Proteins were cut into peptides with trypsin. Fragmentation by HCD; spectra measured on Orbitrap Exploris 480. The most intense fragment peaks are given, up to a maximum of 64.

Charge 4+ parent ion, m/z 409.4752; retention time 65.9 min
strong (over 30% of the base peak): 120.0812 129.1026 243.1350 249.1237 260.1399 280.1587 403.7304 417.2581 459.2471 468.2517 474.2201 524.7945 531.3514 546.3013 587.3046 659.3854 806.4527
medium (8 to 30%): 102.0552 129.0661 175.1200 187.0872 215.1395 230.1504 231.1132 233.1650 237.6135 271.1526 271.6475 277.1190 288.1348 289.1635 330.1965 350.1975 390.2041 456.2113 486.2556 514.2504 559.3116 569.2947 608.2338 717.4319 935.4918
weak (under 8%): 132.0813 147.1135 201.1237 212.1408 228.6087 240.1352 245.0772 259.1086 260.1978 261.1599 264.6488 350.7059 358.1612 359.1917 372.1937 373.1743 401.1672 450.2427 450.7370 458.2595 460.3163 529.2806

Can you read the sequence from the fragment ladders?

The precursor appears at m/z 409.4752 with charge 4+; its neutral mass is 1633.872 Da.

y ladder, starting at 19.018 for water plus a proton, read from the C-terminus:
y1 175.1200: +156.1022 = R
y2 289.1635: +114.0435 = N
y3 417.2581: +128.0946 = K
y4 546.3013: +129.0432 = E
y5 659.3854: +113.0841 = L/I
y6 806.4527: +147.0673 = F
y7 935.4918: +129.0391 = E
Last y -> MH+ (whole peptide): 699.39 = an unassigned stretch

With a proton (1.007) as the starting point, the b ladder from the N-terminus reads:
b2 230.1504: +229.1431 = a gap (could be K + T, in either order)
b3 359.1917: +129.0413 = E
b4 474.2201: +115.0284 = D
b5 587.3046: +113.0845 = L/I

Joining the ladders at b 587.3046 and y 935.4918: 113.09 = L/I

Reading, N- to C-terminus: {229.1431}EDLLEFLEKNR (unresolved stretches are given as masses). Read L as L or I.

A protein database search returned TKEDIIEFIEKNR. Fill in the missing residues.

229.1431 Da is TK, whose residues add up to 229.143.
Peptide mass: 1633.868 Da (calculated).

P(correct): 0.99
Assigned peaks: [(102.0552, "Imm-E"), (120.0812, "Imm-F"), (175.1200, "y1"), (212.1408, "b2-H2O"), (215.1395, "internal-IE-CO"), (228.6087, "b4-H2O 2+"), (230.1504, "b2"), (233.1650, "internal-FI-CO"), (237.6135, "b4 2+"), (243.1350, "internal-IE"), (245.0772, "internal-ED"), (249.1237, "internal-EF-CO"), (259.1086, "internal-EF-H2O"), (261.1599, "internal-FI"), (264.6488, "y4-H2O 2+"), (271.1526, "y2-H2O"), (277.1190, "internal-EF"), (289.1635, "y2"), (330.1965, "y5 2+"), (350.1975, "y8 3+"), (358.1612, "internal-EDI"), (359.1917, "b3"), (372.1937, "internal-IEF-H2O"), (373.1743, "internal-KED"), (390.2041, "internal-IEF"), (403.7304, "y6 2+"), (417.2581, "y3"), (456.2113, "b4-H2O"), (459.2471, "y7-H2O 2+"), (468.2517, "y7 2+"), (474.2201, "b4"), (486.2556, "internal-KEDI"), (524.7945, "y8 2+"), (546.3013, "y4"), (559.3116, "a5"), (569.2947, "b5-H2O"), (587.3046, "b5"), (659.3854, "y5"), (806.4527, "y6"), (935.4918, "y7")]